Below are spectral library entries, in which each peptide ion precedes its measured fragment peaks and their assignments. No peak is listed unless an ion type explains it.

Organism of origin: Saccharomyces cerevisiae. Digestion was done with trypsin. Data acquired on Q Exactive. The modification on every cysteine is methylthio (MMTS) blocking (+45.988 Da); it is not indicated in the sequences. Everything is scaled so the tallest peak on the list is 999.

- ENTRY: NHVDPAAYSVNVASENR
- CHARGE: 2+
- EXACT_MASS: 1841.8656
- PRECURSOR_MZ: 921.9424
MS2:
224.114=48 (a2)
235.082=317 (b2-NH3)
237.135=25 (internal-HV)
252.108=867 (b2)
289.162=25 (y2)
333.166=33 (b3-H2O)
334.150=48 (b3-NH3)
351.176=436 (b3)
449.176=218 (b4-NH3)
466.204=352 (b4)
505.237=28 (y4)
576.274=32 (y5)
675.347=28 (y6)
705.337=41 (b7)
789.378=39 (y7)
975.483=118 (y9)
1138.533=150 (y10)
1209.580=50 (y11)
1280.617=42 (y12)
1360.648=37 (y13-NH3)
1377.671=999 (y13)
1492.698=512 (y14)
1591.771=227 (y15)
$$$$
P(correct): 0.99

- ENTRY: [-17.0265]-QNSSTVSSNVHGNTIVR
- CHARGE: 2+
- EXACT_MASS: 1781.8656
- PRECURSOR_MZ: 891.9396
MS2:
175.119=318 (y1)
274.186=85 (y2)
313.114=456 (b3)
382.134=118 (b4-H2O)
483.179=517 (b5-H2O)
582.252=379 (b6-H2O)
659.382=559 (y6)
796.441=823 (y7)
883.430=99 (parent-NH3^2+)
895.513=102 (y8)
1096.586=493 (y10)
1183.615=999 (y11)
$$$$
P(correct): 0.99

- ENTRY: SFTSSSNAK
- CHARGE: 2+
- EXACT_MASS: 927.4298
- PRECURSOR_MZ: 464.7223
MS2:
74.061=45 (imm. T)
84.081=277 (imm. K-NH3)
87.056=46 (imm. N)
120.081=212 (imm. F)
129.102=230 (y1-H2O)
130.086=51 (y1-NH3)
147.112=134 (y1)
207.113=999 (a2)
235.107=155 (b2)
419.225=47 (y4)
506.257=51 (y5)
593.289=219 (y6)
694.337=385 (y7)
$$$$
P(correct): 0.99

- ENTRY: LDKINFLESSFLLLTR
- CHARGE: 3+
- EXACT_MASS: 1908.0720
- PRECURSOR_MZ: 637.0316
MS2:
175.119=241 (y1)
199.180=40 (internal-LL-CO)
201.123=78 (a2)
207.112=35 (internal-SF-CO)
215.139=42 (internal-LT)
227.174=74 (internal-LL)
228.133=67 (internal-IN)
229.118=72 (b2)
233.164=150 (internal-FL-CO)
234.122=25 (internal-NF-CO)
235.107=40 (internal-SF)
243.133=85 (internal-LE)
244.128=84 (internal-DK)
259.140=92 (y2-NH3)
261.159=99 (internal-FL)
262.118=25 (internal-NF)
276.166=263 (y2)
339.204=25 (b3-H2O)
357.209=80 (b3)
372.224=77 (y3-NH3)
375.202=120 (internal-INF)
389.251=501 (y3)
452.287=23 (b4-H2O)
470.298=39 (b4)
485.306=26 (y4-NH3)
502.333=999 (y4)
567.310=27 (b5-NH3)
584.339=107 (b5)
615.417=808 (y5)
703.410=32 (a6)
731.411=405 (b6)
762.486=523 (y6)
827.459=72 (b7-NH3)
844.490=113 (b7)
849.521=337 (y7)
936.550=536 (y8)
973.529=38 (b8)
1047.586=81 (y9-H2O)
1065.592=387 (y9)
1129.592=34 (b10-H2O)
1147.595=35 (b10)
1294.666=26 (b11)
$$$$
P(correct): 0.99

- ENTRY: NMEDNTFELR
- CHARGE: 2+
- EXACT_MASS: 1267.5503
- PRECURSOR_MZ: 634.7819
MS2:
88.039=275 (imm. D)
102.055=52 (imm. E)
104.053=253 (imm. M)
120.081=144 (imm. F)
158.092=28 (y1-NH3)
175.119=310 (y1)
216.096=41 (internal-NT)
217.081=54 (internal-ED-CO)
218.095=557 (a2)
229.063=134 (b2-NH3)
230.077=109 (internal-DN)
231.112=59 (internal-TF-H2O)
245.077=36 (internal-ED)
246.089=326 (b2)
249.122=249 (internal-TF)
261.089=47 (internal-ME)
277.117=138 (internal-FE)
288.202=401 (y2)
331.121=198 (internal-DNT)
375.132=156 (b3)
417.244=149 (y3)
564.312=272 (y4)
665.356=180 (y5)
761.391=37 (y6-H2O)
779.403=356 (y6)
876.414=38 (y7-H2O)
894.424=660 (y7)
1005.459=193 (y8-H2O)
1006.449=143 (y8-NH3)
1023.471=999 (y8)
$$$$
P(correct): 0.99

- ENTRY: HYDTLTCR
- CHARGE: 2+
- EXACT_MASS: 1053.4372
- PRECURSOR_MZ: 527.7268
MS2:
74.061=263 (imm. T)
86.097=999 (imm. L/I)
110.071=970 (imm. H)
136.076=284 (imm. Y)
175.119=158 (y1)
273.136=207 (a2)
301.128=190 (b2)
639.295=170 (y5)
754.316=300 (y6)
917.383=320 (y7)
$$$$
P(correct): 0.95